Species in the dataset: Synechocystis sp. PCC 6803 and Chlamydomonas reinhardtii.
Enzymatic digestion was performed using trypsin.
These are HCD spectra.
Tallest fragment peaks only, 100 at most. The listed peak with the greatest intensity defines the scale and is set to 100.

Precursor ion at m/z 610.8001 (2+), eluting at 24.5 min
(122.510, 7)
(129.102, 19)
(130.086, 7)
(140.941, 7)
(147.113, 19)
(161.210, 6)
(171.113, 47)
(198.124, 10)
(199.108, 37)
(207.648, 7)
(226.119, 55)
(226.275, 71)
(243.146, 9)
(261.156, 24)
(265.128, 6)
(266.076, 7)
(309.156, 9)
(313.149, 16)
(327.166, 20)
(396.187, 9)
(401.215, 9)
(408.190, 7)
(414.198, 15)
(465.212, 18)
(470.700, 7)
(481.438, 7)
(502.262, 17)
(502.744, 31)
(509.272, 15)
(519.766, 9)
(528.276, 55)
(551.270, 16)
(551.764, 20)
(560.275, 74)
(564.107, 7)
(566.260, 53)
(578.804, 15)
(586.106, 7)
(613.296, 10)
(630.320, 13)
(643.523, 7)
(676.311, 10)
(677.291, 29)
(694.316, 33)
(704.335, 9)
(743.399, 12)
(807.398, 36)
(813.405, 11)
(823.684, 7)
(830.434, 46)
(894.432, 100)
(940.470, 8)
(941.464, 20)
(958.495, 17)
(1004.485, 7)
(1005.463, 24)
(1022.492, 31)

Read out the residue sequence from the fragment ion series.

The precursor sits at m/z 610.8001 with charge 2+, so the neutral mass is 1219.586 Da.

y fragments, read from the C-terminus, starting with one water and one proton (19.018):
y1 147.113: +128.095 = K
y2 261.156: +114.043 = N
y3 408.190: +147.034 = M(+15.99)
y4 465.212: +57.022 = G
y5 566.260: +101.048 = T
y6 694.316: +128.056 = Q
y7 807.398: +113.082 = L/I
y8 894.432: +87.034 = S
y9 1022.492: +128.060 = Q
Last y -> MH+ (whole peptide): 198.10 = a gap that fits P + T (order open)

Stepping through the b ions from the N-terminus, beginning from a proton (1.007):
b2 199.108: +198.101 = a gap that fits P + T (order open)
b3 327.166: +128.058 = Q
b4 414.198: +87.032 = S
b(n) 813.405: +399.207 = a gap (residues unknown)
The whole peptide (MH+ - H2O) lies 389.18 above the last b ion, matching a gap (residues unknown)

What the steps support is [gap 198.101]QSLQTGM[Oxidation]NK; they leave the rest open. L = Leu or Ile.

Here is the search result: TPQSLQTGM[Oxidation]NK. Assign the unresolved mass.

198.101 = TP (calculated 198.100)
Total: 1219.587 Da calculated, 1219.586 Da from the precursor.

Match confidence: near certain
Fragment matches: 129.102 y1-H2O | 130.086 y1-NH3 | 147.113 y1 | 171.113 a2 | 198.124 int. PQ-CO | 199.108 b2 | 226.119 int. PQ | 243.146 y2-H2O | 261.156 y2 | 309.156 b3-H2O | 313.149 int. PQS | 327.166 b3 | 396.187 b4-H2O | 401.215 y4-CH4SO | 408.190 y3 | 414.198 b4 | 465.212 y4 | 502.262 y5-CH4SO | 502.744 y9-H2O 2+ | 509.272 b5-H2O | 528.276 y10-CH4SO 2+ | 551.270 y10-H2O 2+ | 551.764 y10-NH3 2+ | 560.275 y10 2+ | 566.260 y5 | 578.804 precursor-CH4SO 2+ | 630.320 y6-CH4SO | 676.311 y6-H2O | 677.291 y6-NH3 | 694.316 y6 | 743.399 y7-CH4SO | 807.398 y7 | 813.405 b8 | 830.434 y8-CH4SO | 894.432 y8 | 958.495 y9-CH4SO | 1004.485 y9-H2O | 1005.463 y9-NH3 | 1022.492 y9